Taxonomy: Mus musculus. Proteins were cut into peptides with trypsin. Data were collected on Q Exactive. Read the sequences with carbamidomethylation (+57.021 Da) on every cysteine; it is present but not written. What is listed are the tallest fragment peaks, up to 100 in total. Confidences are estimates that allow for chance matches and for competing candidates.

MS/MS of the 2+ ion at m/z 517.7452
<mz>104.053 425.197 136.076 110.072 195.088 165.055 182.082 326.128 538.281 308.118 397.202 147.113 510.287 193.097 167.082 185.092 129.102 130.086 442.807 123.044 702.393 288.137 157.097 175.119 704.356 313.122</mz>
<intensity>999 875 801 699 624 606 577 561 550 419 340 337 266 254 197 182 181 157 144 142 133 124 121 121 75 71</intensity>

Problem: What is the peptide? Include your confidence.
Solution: HGMVIPSMY, probability 99%

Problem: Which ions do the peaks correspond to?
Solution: 104.053: imm. M; 425.197: b4; 136.076: imm. Y; 110.072: imm. H; 195.088: b2; 182.082: y1; 326.128: b3; 538.281: b5; 308.118: b3-H2O; 397.202: a4; 510.287: a5; 167.082: PS-H2O internal; 185.092: PS internal; 288.137: GMV internal; 157.097: PS-CO internal; 704.356: b7-H2O; 313.122: y2

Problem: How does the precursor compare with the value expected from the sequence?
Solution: From the calculated m/z, 517.7435, an error of +3.2 ppm follows.

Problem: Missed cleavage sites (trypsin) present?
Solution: Count: 0.

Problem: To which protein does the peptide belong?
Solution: Periostin (Postn, Q62009), residues 183 to 191.